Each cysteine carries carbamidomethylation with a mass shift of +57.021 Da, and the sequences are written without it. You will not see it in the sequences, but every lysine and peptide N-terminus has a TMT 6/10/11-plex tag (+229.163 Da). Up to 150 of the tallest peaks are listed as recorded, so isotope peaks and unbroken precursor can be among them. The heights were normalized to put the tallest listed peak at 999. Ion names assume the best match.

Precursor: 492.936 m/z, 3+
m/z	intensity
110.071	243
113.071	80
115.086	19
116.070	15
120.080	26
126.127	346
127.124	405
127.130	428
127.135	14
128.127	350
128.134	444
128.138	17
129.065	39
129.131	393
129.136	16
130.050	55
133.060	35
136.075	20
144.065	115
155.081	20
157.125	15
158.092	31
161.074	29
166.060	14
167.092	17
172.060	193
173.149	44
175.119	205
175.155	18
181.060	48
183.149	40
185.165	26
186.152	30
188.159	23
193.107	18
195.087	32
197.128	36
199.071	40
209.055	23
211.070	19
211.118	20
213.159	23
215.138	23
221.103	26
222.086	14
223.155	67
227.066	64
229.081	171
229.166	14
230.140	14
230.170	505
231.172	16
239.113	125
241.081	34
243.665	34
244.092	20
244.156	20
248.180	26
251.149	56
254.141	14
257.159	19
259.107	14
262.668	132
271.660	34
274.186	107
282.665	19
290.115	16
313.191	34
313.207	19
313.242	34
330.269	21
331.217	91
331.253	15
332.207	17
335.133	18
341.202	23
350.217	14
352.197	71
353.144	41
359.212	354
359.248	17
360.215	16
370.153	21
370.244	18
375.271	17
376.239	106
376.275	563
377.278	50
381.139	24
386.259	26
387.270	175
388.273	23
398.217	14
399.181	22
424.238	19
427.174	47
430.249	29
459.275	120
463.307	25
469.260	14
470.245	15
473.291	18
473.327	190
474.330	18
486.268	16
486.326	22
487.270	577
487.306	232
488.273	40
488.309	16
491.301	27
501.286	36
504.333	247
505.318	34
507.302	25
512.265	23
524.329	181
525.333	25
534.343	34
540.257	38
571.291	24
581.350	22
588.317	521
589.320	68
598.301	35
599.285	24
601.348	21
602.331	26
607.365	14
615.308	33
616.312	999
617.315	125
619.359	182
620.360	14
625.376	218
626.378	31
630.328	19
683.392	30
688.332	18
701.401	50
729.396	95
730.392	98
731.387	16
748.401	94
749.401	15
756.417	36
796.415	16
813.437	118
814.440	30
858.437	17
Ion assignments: {"376.275": "y1+ +K", "504.333": "y2+ +Q", "619.359": "y3+ +D", "748.401": "y4+ +E", "359.212": "b1+ +E", "487.270": "b2+ +Q", "616.312": "b3+ +E", "729.396": "b4+ +I", "858.437": "b5+ +E", "359.248": "y1-NH3+", "486.326": "y2-H2O+", "487.306": "y2-NH3+", "244.156": "y2-NH3++", "601.348": "y3-H2O+", "602.331": "y3-NH3+", "730.392": "y4-H2O+", "469.260": "b2-H2O+", "470.245": "b2-NH3+", "598.301": "b3-H2O+", "599.285": "b3-NH3+", "331.217": "a1+", "459.275": "a2+", "588.317": "a3+", "701.401": "a4+", "244.092": "int(DQ)", "230.170": "cleaved tag", "126.127": "reporter", "127.124": "reporter", "127.130": "reporter", "127.135": "reporter", "128.127": "reporter", "128.134": "reporter", "128.138": "reporter", "129.131": "reporter", "129.136": "reporter", "231.172": "cleaved tag isotope", "360.215": "b1+ isotope", "377.278": "y1+ isotope", "488.273": "b2+ isotope", "488.309": "y2-NH3+ isotope", "589.320": "a3+ isotope", "617.315": "b3+ isotope", "620.360": "y3+ isotope", "749.401": "y4+ isotope"}
Best hit: EQEIEDQK, 99%
Chemical formula: C57[13C]8H107N13[15N]2O23
Calculated monoisotopic mass: 1475.7873 Da
Bonds covered: 7 of 7
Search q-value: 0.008
Organism: Homo sapiens
Residues whose order the peaks leave open: none

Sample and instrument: Sample source (organism): Homo sapiens. The digest was prepared with trypsin. Tandem mass spectra were obtained on Q Exactive.